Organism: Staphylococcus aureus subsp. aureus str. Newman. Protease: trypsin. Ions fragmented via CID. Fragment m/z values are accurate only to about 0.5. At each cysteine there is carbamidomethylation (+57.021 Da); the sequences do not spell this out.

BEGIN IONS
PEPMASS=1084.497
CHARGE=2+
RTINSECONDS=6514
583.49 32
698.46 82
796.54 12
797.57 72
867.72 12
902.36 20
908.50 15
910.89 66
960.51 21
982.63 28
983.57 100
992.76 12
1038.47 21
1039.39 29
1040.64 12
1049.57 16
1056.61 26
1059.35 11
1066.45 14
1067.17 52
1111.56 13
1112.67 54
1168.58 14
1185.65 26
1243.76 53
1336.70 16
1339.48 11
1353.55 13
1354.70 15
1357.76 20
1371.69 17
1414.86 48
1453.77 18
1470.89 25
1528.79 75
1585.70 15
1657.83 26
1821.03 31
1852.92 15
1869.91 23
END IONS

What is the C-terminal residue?
K (lysine).

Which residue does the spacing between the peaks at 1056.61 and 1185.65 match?
Peak-to-peak difference 129.04; matches glutamate (E), residue mass 129.04.

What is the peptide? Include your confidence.
TFVYENGNMEWVDGNLGSK(+8), 0.99

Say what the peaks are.
583.49: y6, 698.46: y7, 797.57: y8, 983.57: y9, 1112.67: y10, 1243.76: y11, 1357.76: y12, 1414.86: y13, 1528.79: y14, 1657.83: y15, 1821.03: y16, 910.89: y16++, 960.51: y17++, 1056.61: b9, 1185.65: b10, 1371.69: b11, 1470.89: b12, 1585.70: b13, 1869.91: b16, 908.50: b8-NH3, 1168.58: b10-NH3, 1354.70: b11-NH3, 1453.77: b12-NH3, 1852.92: b16-NH3

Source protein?
Iron-sulfur cluster assembly SufBD family protein SAV0846 (SAV0846, Q99VF9), residues 276 to 294.

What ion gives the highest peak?
The ion at m/z 983.57 is y9, corresponding to the last 9 residues (WVDGNLGSK), charge 1+.

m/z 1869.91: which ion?
m/z 1869.91 is identified as b16, representing the first 16 residues (TFVYENGNMEWVDGNL), charge 1+.

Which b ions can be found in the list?
b9, b10, b11, b12, b13 and b16.